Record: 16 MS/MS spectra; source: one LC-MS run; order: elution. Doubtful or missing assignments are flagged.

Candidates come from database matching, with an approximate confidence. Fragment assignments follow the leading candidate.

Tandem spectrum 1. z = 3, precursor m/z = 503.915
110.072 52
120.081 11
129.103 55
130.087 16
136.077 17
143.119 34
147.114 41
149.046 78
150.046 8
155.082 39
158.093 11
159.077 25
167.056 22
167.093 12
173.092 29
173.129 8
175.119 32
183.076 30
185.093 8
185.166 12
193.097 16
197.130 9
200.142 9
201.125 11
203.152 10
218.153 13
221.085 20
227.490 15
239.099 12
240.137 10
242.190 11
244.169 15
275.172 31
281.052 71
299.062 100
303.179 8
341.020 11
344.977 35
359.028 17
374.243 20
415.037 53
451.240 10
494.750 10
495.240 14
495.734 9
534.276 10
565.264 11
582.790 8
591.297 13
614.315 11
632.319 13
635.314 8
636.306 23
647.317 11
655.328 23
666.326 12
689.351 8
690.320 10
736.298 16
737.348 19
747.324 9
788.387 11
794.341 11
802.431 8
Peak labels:
147.114: y1 +K
218.153: y2 +A
275.172: y3 +G
374.243: y4 +V
632.319: y6 +EE
534.276: y9^2+ +H[Carbamidomethyl]QI
591.297: y10^2+ +N
655.328: y12^2+ +GA
129.103: y1-18
130.087: y1-17
200.142: y2-18
201.125: y2-17
614.315: y6-18
582.790: y10-17^2+
183.076: b2-18
747.324: b7-18
173.092: a2
110.072: H immonium
Call: EAGANH[Carbamidomethyl]QIEEVGAK
Confidence: tentative, 45%
Next best: EAGANHQIEE[Carbamidomethyl]VGAK (speculative, 5%); EAGANHQIE[Carbamidomethyl]EVGAK (speculative, 5%)
Positional isomers that this scan does not fully resolve.

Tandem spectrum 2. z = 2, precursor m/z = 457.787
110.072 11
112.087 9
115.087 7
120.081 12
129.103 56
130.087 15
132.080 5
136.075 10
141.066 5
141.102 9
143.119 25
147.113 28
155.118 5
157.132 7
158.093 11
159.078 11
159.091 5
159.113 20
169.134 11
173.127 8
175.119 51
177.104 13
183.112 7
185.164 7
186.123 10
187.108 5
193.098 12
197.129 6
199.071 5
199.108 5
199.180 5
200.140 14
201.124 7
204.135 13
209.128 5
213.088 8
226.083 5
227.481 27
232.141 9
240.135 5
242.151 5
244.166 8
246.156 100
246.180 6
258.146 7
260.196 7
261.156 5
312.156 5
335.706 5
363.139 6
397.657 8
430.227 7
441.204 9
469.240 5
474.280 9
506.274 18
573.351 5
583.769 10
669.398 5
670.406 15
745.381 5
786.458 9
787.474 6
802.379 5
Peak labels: none made
Call: unassigned

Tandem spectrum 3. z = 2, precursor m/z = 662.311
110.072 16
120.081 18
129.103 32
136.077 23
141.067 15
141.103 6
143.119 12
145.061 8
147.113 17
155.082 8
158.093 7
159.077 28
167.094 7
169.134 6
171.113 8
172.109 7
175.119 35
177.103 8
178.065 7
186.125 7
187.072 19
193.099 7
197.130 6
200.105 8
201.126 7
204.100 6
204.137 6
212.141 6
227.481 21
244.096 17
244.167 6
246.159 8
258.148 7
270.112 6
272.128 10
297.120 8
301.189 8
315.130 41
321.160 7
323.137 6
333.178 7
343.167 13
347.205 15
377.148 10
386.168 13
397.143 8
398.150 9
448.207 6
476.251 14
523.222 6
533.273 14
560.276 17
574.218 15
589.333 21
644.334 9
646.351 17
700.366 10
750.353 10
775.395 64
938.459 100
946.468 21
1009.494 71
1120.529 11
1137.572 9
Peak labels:
175.119: y1 +R
246.159: y2 +A
347.205: y3 +T
476.251: y4 +E
589.333: y5 +L
775.395: y6 +E[Carbamidomethyl]
938.459: y7 +Y
1009.494: y8 +A
187.072: b2 +AD
315.130: b3 +Q
386.168: b4 +A
158.093: y1-17
1120.529: y9-17
560.276: y9-18^2+
297.120: b3-18
159.077: a2
172.109: int QA-28
200.105: int QA
244.096: int DQ
136.077: Y immonium
Call: ADQAYE[Carbamidomethyl]LETAR
Confidence: tentative, 45%
Next best: ADQAYELE[Carbamidomethyl]TAR (speculative, 30%)
Positional isomers that this scan does not fully resolve.

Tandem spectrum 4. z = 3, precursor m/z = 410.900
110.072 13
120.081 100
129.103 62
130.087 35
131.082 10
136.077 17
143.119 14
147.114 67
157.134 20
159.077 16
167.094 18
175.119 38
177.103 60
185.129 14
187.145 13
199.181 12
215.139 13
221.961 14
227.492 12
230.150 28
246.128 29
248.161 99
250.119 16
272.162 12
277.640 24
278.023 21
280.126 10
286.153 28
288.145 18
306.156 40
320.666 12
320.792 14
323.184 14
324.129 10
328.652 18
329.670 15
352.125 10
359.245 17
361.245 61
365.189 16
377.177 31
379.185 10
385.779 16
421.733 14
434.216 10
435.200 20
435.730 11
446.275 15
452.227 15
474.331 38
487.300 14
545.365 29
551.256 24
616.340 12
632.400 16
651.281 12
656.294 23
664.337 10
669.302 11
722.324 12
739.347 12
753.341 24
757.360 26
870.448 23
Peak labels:
147.114: y1 +K
248.161: y2 +T
361.245: y3 +L
474.331: y4 +L
545.365: y5 +A
632.400: y6 +S
323.184: b2 +[Carbamidomethyl]-KH
452.227: b3 +E
757.360: b6 +FSA
379.185: b6^2+
870.448: b7 +L
435.730: b7^2+
129.103: y1-18
130.087: y1-17
230.150: y2-18
306.156: b2-17
434.216: b3-18
435.200: b3-17
669.302: b5-17
739.347: b6-18
131.082: int SA-28
157.134: int AL-28
159.077: int SA
185.129: int AL
187.145: int LT-28
215.139: int LT
272.162: int SAL
110.072: H immonium
120.081: F immonium
Call: [Carbamidomethyl]-KHEFSALLTK
Confidence: tentative, 50%
Next best: KH[Carbamidomethyl]EFSALLTK (speculative, 25%)
Positional isomers that this scan does not fully resolve.

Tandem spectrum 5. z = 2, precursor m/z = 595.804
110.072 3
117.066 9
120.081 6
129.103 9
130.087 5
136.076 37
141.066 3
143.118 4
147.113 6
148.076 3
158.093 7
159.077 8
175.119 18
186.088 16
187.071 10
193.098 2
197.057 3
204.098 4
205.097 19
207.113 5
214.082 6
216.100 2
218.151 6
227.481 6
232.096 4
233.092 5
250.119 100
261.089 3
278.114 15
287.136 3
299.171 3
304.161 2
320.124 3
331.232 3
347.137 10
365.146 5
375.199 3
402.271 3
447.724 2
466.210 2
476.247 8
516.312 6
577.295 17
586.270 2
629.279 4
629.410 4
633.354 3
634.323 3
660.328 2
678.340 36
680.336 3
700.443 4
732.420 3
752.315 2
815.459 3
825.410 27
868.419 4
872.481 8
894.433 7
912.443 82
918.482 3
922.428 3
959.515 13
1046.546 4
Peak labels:
147.113: y1 +K
218.151: y2 +A
331.232: y3 +I
402.271: y4 +A
516.312: y5 +N
629.410: y6 +I
700.443: y7 +A
815.459: y8 +D
872.481: y9 +G
959.515: y10 +S
1046.546: y11 +S
232.096: b2 +[Carbamidomethyl]-SS
129.103: y1-18
130.087: y1-17
214.082: b2-18
117.066: a1
204.098: a2
Call: [Carbamidomethyl]-SSSGDAINAIAK
Confidence: tentative, 40%

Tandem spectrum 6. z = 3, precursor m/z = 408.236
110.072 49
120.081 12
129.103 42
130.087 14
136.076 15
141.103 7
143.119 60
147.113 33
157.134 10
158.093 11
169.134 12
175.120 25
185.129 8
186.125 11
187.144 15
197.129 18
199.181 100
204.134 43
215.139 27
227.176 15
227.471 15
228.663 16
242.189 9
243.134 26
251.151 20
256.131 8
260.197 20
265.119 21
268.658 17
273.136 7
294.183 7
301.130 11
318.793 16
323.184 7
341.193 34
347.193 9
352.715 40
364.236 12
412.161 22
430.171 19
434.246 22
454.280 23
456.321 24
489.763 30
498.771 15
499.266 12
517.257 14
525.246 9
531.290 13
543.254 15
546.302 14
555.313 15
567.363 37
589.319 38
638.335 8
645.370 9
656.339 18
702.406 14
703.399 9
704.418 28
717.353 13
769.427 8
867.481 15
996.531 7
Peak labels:
147.113: y1 +K
204.134: y2 +G
341.193: y3 +H
454.280: y4 +L
567.363: y5 +L
704.418: y6 +H
352.715: y6^2+
867.481: y7 +Y
434.246: y7^2+
996.531: y8 +E
498.771: y8^2+
555.313: y9^2+ +I
227.176: b2 +LI
656.339: b5 +EYH
769.427: b6 +L
129.103: y1-18
130.087: y1-17
186.125: y2-18
323.184: y3-18
489.763: y8-18^2+
546.302: y9-18^2+
638.335: b5-18
199.181: a2
215.139: int IE-28
243.134: int IE
251.151: int HL
273.136: int YH-28
301.130: int YH
364.236: int HLL
412.161: int EYH-18
430.171: int EYH
543.254: int IEYH
110.072: H immonium
136.076: Y immonium
Call: LIEYHLLHGK
Confidence: firm, 99%
Modified residues: none | Elemental formula: C58H91N15O14 | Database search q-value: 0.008

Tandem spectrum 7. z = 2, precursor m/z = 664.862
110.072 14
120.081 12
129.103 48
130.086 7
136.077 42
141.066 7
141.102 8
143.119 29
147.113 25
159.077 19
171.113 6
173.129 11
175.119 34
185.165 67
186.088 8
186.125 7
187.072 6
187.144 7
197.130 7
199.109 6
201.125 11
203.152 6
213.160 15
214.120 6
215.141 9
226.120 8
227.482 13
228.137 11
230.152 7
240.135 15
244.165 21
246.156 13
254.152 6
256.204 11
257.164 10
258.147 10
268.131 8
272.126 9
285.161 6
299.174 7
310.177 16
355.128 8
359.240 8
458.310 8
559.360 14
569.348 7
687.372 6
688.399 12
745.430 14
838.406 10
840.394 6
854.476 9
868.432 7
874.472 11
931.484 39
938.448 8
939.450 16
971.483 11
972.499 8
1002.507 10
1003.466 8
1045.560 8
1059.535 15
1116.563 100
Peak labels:
175.119: y1 +R
246.156: y2 +A
359.240: y3 +I
458.310: y4 +V
559.360: y5 +T
688.399: y6 +E
874.472: y7 +E[Carbamidomethyl]
931.484: y8 +G
1059.535: y10 +GA
1116.563: y11 +G
213.160: b2 +LV
185.165: a2
186.088: int GGA
214.120: int VGG
Call: LVGGAGE[Carbamidomethyl]ETVIAR
Confidence: tentative, 60%
Next best: LVGGAGEE[Carbamidomethyl]TVIAR (speculative, 15%)
Positional isomers that this scan does not fully resolve.

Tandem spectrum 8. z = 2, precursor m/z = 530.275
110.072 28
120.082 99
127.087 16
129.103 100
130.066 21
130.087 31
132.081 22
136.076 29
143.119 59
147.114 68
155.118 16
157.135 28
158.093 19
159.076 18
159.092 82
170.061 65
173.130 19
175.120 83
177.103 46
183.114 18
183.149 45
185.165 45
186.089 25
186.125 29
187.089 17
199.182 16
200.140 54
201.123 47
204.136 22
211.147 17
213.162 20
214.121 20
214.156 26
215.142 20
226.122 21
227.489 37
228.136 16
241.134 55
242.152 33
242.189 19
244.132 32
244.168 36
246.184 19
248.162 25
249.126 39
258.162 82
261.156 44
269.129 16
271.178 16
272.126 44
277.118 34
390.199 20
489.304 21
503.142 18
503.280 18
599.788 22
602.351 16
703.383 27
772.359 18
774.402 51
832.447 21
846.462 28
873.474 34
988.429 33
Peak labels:
147.114: y1 +K
261.156: y2 +N
390.199: y3 +E
503.280: y4 +L
602.351: y5 +V
774.402: y6 +D[Carbamidomethyl]
873.474: y7 +V
129.103: y1-18
130.087: y1-17
244.132: y2-17
258.162: a2
159.092: W immonium
Call: WVD[Carbamidomethyl]VLENK
Confidence: good, 90%
Modified residues: carbamidomethylation on D3 | Elemental formula: C48H74N12O15 | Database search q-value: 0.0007

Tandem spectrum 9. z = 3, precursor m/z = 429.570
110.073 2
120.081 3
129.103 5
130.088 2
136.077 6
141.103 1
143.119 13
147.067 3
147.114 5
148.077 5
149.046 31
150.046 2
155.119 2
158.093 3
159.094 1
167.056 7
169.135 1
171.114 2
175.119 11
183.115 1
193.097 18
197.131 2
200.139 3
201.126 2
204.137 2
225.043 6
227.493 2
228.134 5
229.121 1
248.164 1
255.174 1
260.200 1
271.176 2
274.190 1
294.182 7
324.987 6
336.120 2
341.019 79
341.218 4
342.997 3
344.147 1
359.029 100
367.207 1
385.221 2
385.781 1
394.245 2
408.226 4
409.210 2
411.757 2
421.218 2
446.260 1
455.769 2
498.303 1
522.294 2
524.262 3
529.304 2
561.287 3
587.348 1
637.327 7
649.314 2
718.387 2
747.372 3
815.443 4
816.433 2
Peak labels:
147.114: y1 +K
248.164: y2 +T
385.221: y3 +H
498.303: y4 +I
718.387: y6 +GY
815.443: y7 +P
408.226: y7^2+
171.114: b1 +[Carbamidomethyl]-I
228.134: b2 +G
341.218: b3 +I
129.103: y1-18
130.088: y1-17
367.207: y3-18
143.119: a1
200.139: a2
110.073: H immonium
136.077: Y immonium
Call: [Carbamidomethyl]-IGIMPGYIHTK
Confidence: tentative, 40%

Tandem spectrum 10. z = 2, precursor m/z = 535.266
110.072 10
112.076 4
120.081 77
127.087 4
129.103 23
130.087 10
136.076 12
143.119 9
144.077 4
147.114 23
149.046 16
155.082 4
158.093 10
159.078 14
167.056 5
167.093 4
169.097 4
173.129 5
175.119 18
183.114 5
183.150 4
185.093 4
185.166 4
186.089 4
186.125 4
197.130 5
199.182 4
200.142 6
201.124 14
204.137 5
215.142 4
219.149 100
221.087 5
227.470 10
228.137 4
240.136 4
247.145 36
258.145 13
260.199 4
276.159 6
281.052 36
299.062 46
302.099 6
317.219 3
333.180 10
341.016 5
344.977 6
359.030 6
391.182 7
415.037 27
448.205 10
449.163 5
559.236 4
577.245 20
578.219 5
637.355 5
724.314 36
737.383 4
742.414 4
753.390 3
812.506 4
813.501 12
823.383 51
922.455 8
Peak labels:
147.114: y1 +K
276.159: y2 +E
448.205: y3 +D[Carbamidomethyl]
577.245: y4 +E
724.314: y5 +F
823.383: y6 +V
922.455: y7 +V
247.145: b2 +FV
129.103: y1-18
130.087: y1-17
258.145: y2-18
559.236: y4-18
219.149: a2
302.099: int ED[Carbamidomethyl]
120.081: F immonium
Call: FVVFED[Carbamidomethyl]EK
Confidence: tentative, 50%
Next best: FVVFE[Carbamidomethyl]DEK (speculative, 20%)
Positional isomers that this scan does not fully resolve.

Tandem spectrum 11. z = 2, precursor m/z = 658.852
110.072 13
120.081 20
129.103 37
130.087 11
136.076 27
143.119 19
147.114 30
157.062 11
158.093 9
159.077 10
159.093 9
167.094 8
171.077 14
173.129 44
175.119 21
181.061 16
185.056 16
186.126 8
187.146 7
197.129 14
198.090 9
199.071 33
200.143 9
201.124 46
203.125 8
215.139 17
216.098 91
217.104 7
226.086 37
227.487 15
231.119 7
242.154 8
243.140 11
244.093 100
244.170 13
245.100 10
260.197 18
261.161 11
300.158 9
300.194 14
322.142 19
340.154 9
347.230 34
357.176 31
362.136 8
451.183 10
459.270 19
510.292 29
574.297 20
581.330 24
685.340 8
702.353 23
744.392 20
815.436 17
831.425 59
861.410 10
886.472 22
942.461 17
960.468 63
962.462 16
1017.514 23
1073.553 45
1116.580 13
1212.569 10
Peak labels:
175.119: y1 +R
459.270: y5
574.297: y6 +N[Deamidated]
702.353: y7 +Q
815.436: y8 +L
886.472: y9 +A
1017.514: y10 +M
1116.580: y11 +V
201.124: b2 +TV
300.194: b3 +V
158.093: y1-17
173.129: a2
357.176: int LQN[Deamidated]
Call: TVVMALQN[Deamidated]GGGIR
Confidence: firm, 99%
Modified residues: deamidation on N8 | Elemental formula: C55H97N17O18S | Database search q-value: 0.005

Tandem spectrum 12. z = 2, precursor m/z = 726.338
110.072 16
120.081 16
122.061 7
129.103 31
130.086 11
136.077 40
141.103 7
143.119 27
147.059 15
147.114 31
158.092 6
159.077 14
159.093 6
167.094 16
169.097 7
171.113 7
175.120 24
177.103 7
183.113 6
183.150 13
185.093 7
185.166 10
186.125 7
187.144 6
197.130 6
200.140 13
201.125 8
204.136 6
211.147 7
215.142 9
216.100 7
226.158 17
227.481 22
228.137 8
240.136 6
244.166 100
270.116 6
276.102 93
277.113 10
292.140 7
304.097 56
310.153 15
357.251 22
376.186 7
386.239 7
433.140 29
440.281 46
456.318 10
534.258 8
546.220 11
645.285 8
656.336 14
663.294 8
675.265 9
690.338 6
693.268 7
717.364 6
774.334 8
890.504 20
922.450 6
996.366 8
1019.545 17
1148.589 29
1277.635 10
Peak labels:
147.114: y1 +K
244.166: y2 +P
357.251: y3 +L
456.318: y4 +V
890.504: y8
1019.545: y9 +E
1148.589: y10 +E
1277.635: y11 +E
304.097: b2 +[Carbamyl]-ME
433.140: b3 +E
996.366: b8
129.103: y1-18
130.086: y1-17
226.158: y2-18
147.059: a1
276.102: a2
159.077: int GT
183.150: int LP-28
211.147: int LP
376.186: int FEV
120.081: F immonium
Call: [Carbamyl]-MEEEGTFEVLPK
Confidence: good, 85%
Modified residues: carbamylation on the N-terminus | Elemental formula: C63H98N14O23S | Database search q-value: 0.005

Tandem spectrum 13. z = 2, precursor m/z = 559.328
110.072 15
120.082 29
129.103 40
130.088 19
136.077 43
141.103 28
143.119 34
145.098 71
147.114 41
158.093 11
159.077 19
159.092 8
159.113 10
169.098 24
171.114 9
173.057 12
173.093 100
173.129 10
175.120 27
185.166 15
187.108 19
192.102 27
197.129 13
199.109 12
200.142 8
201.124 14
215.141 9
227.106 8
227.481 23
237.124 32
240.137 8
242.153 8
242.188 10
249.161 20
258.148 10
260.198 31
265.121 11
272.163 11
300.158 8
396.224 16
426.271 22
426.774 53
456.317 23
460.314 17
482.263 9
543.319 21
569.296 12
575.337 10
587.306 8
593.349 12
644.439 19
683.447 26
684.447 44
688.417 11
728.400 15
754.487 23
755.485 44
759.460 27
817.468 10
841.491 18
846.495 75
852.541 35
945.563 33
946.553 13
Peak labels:
147.114: y1 +K
260.198: y2 +L
456.317: y4 +PV
683.447: y7 +GGL
754.487: y8 +A
426.271: y9^2+ +P
265.121: b2 +YT
129.103: y1-18
130.088: y1-17
242.188: y2-18
237.124: a2
136.077: Y immonium
426.774: y9^2+ M+1
684.447: y7 M+1
755.485: y8 M+1
Call: YTPAGGLPVLK isolated at M+2
Confidence: firm, 99%
Modified residues: none | Elemental formula: C53H86N12O14

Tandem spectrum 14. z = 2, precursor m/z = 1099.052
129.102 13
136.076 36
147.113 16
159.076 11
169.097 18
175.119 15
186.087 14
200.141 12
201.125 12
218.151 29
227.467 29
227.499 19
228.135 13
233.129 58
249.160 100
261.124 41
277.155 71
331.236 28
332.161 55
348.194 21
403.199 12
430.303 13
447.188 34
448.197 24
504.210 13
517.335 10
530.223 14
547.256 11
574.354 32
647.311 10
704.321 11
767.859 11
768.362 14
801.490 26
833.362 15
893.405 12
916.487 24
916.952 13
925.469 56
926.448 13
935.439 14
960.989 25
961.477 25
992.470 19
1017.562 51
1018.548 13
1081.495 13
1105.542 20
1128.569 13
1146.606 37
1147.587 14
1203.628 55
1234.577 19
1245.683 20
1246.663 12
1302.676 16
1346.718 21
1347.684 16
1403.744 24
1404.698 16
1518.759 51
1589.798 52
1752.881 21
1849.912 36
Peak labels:
147.113: y1 +K
218.151: y2 +A
331.236: y3 +I
430.303: y4 +V
517.335: y5 +S
574.354: y6 +G
801.490: y8 +NL
1017.562: y10 +TD
1146.606: y11 +E
1245.683: y12 +V
1346.718: y13 +T
1518.759: y14 +D[Carbamidomethyl]
1589.798: y15 +A
1752.881: y16 +Y
1849.912: y17 +P
925.469: y17^2+
960.989: y18^2+ +A
277.155: b2 +YI
348.194: b3 +A
129.102: y1-18
200.141: y2-18
201.125: y2-17
1128.569: y11-18
916.952: y17-17^2+
249.160: a2
169.097: int AP
228.135: int NL
233.129: int PY-28
261.124: int PY
332.161: int APY
403.199: int APYA
504.210: int PYAD[Carbamidomethyl]
136.076: Y immonium
Call: YIAPYAD[Carbamidomethyl]TVETDNLGSVIAK
Confidence: tentative, 55%
Next best: YIAPYADTVE[Carbamidomethyl]TDNLGSVIAK (speculative, 15%)
Positional isomers that this scan does not fully resolve.

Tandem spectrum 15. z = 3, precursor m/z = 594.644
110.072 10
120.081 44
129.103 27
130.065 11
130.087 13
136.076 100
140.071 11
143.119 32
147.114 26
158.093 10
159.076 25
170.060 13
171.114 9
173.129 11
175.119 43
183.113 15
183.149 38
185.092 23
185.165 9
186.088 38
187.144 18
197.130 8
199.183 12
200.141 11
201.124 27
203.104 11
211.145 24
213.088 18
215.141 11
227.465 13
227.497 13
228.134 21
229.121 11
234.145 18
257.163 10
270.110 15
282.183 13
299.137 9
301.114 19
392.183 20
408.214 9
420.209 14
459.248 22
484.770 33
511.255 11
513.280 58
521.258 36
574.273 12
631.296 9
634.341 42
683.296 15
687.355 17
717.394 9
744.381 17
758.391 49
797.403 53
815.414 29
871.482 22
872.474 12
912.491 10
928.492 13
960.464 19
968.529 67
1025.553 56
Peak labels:
175.119: y1 +R
459.248: y3 +HF
574.273: y4 +D
687.355: y5 +I
758.391: y6 +A
871.482: y7 +L
968.529: y8 +P
484.770: y8^2+
634.341: y11^2+ +ADI
158.093: y1-17
270.110: b2-18
683.296: b6-18
159.076: a1
282.183: int PLA
301.114: int NAD
110.072: H immonium
120.081: F immonium
Call: E[Carbamidomethyl]TLNADIPLAIDHFR
Confidence: speculative, 25%
Next best: ETLNAD[Carbamidomethyl]IPLAIDHFR (speculative, 20%); [Carbamidomethyl]-ETLNADIPLAIDHFR (speculative, 15%); ETLNADIPLAID[Carbamidomethyl]HFR (speculative, 10%)
Positional isomers that this scan does not fully resolve.

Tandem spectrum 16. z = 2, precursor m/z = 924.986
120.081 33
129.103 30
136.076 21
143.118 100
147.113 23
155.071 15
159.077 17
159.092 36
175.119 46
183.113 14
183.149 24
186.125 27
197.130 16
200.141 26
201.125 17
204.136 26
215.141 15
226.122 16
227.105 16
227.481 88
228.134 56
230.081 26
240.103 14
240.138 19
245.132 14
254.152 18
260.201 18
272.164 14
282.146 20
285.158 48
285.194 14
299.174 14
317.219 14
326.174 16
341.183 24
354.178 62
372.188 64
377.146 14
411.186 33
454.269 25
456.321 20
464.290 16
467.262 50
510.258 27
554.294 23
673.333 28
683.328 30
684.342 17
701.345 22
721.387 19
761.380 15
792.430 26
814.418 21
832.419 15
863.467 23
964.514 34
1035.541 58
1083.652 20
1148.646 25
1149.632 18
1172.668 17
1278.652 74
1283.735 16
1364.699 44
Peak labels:
147.113: y1 +K
204.136: y2 +G
317.219: y3 +L
464.290: y4 +F
721.387: y6 +EQ
792.430: y7 +A
863.467: y8 +A
964.514: y9 +T
1035.541: y10 +A
1148.646: y11 +I
1364.699: y13 +SE
228.134: b2 +[Carbamidomethyl]-IG
285.158: b3 +G
372.188: b4 +S
701.345: b7 +ISE
814.418: b8 +I
129.103: y1-18
186.125: y2-18
354.178: b4-18
467.262: b5-18
554.294: b6-18
683.328: b7-18
143.118: a1
200.141: a2
183.113: int SI-18
201.125: int SI
120.081: F immonium
Call: [Carbamidomethyl]-IGGSISEIATAAEQFLGK
Confidence: fair, 75%

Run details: For digestion, trypsin was used. How were the spectra acquired? On Q Exactive HF, using HCD.